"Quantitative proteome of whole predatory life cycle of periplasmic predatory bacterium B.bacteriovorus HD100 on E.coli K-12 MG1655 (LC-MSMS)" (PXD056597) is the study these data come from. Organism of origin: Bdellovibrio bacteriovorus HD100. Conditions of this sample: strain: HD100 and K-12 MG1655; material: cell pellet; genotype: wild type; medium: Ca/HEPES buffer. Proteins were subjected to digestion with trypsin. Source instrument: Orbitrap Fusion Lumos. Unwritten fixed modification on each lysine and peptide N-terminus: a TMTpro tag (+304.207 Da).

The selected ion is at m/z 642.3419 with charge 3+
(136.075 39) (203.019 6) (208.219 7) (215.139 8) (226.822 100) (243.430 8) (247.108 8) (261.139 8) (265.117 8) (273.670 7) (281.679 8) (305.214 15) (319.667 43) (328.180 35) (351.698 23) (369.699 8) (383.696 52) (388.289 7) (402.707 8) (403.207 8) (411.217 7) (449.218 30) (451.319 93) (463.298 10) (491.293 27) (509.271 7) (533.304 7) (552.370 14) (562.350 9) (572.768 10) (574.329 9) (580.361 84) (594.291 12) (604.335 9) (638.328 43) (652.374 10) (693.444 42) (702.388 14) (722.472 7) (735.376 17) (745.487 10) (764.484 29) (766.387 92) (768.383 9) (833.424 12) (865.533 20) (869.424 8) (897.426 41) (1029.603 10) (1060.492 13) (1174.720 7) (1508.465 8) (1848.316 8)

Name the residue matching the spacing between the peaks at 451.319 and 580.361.
A gap of 129.042 fits glutamate (E), residue mass 129.043.

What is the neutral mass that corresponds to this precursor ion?
Take the m/z, subtract 1.00728, multiply what remains by 3, and you get 1924.004 Da.

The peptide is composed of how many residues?
Its length is 10 residues.

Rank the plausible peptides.
WM(+15.99)QMYTALEK 99%

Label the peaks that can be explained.
y1 = 451.319 | y2 = 580.361 | y3 = 693.444 | y4 = 764.484 | y5 = 865.533 | b1 = 491.293 | b2 = 638.328 | b3 = 766.387 | b4 = 897.426 | b5 = 1060.492 | y2-18 = 562.350 | y2-18^2 = 281.679 | b2-64 = 574.329 | b3-64 = 702.388 | b4-64 = 833.424 | a1 = 463.298 | internal-YT-18 = 247.108 | internal-YT = 265.117 | immonium Y = 136.075 | cleaved tag = 305.214

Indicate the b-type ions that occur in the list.
b1, b2, b3, b4 and b5.

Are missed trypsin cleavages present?
No.